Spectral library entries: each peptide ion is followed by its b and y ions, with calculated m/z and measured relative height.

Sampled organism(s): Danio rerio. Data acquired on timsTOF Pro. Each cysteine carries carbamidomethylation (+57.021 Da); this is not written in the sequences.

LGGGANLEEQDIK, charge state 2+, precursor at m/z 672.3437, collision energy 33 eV
<pre>
    (228.13 0.732) b3
    (285.16 0.197) b4
    (356.19 0.141) b5
    (375.22 0.732) y3
    (470.24 0.676) b6
    (503.28 0.366) y4
    (583.32 0.549) b7
    (632.33 1.000) y5
    (712.36 0.225) b8
    (761.37 0.662) y6
    (841.41 0.563) b9
    (874.45 0.605) y7
    (988.49 0.141) y8
    (1059.53 0.423) y9
    (1084.49 0.774) b11
    (1116.55 0.253) y10
    (1173.57 0.253) y11
    (1197.57 0.732) b12
    (1230.60 0.310) y12
</pre>

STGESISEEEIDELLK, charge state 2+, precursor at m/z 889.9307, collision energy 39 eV
<pre>
    (373.28 0.831) y3
    (375.15 0.892) b4
    (462.18 0.415) b5
    (502.32 0.584) y4
    (575.27 1.000) b6
    (617.35 0.185) y5
    (662.30 0.308) b7
    (730.43 0.508) y6
    (791.34 0.492) b8
    (859.48 0.154) y7
    (920.38 0.354) b9
    (988.52 0.323) y8
    (1049.43 0.231) b10
    (1117.56 0.308) y9
    (1162.51 0.354) b11
    (1204.59 0.600) y10
    (1277.54 0.400) b12
    (1317.68 0.723) y11
    (1404.71 0.338) y12
</pre>

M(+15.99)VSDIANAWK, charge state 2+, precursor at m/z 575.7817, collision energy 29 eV
<pre>
    (247.11 0.208) b2
    (333.19 0.906) y2
    (334.14 0.773) b3
    (404.23 0.773) y3
    (449.17 0.717) b4
    (518.27 0.924) y4
    (562.25 0.490) b5
    (589.31 0.604) y5
    (702.39 1.000) y6
    (817.42 0.415) y7
    (818.37 0.208) b8
    (904.45 0.792) y8
    (1003.52 0.453) y9
    (1004.45 0.434) b9
</pre>

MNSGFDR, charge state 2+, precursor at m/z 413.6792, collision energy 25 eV
<pre>
    (246.09 0.245) b2
    (290.15 0.255) y2
    (333.12 0.204) b3
    (437.21 0.388) y3
    (494.24 1.000) y4
    (581.27 0.623) y5
    (695.31 0.224) y6
</pre>

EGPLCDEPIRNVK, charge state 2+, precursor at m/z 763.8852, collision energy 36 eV
<pre>
    (397.21 1.000) b4
    (516.33 0.329) y4
    (557.24 0.395) b5
    (629.41 0.540) y5
    (726.46 0.447) y6
    (970.53 0.460) y8
    (1011.45 0.474) b9
    (1130.56 0.329) y9
</pre>

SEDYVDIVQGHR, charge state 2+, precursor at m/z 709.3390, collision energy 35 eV
<pre>
    (217.08 0.435) b2
    (312.18 0.443) y2
    (332.11 1.000) b3
    (369.20 0.365) y3
    (495.17 0.557) b4
    (497.26 0.426) y4
    (594.24 0.356) b5
    (596.33 0.469) y5
    (709.27 0.113) b6
    (709.41 0.696) y6
    (824.44 0.469) y7
    (923.51 0.461) y8
    (1201.60 0.165) y10
</pre>

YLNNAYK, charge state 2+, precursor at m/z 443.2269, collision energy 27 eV
<pre>
    (277.15 0.500) b2
    (310.18 0.392) y2
    (381.21 0.658) y3
    (391.20 0.083) b3
    (495.26 0.642) y4
    (505.24 0.283) b4
    (576.28 0.392) b5
    (609.30 1.000) y5
    (722.38 0.233) y6
</pre>

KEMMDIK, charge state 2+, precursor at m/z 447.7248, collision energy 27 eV
<pre>
    (258.14 0.241) b2
    (260.20 0.404) y2
    (375.22 0.360) y3
    (389.19 0.039) b3
    (506.26 0.649) y4
    (520.23 0.197) b4
    (635.25 1.000) b5
    (637.30 0.465) y5
    (748.34 0.395) b6
    (766.35 0.925) y6
</pre>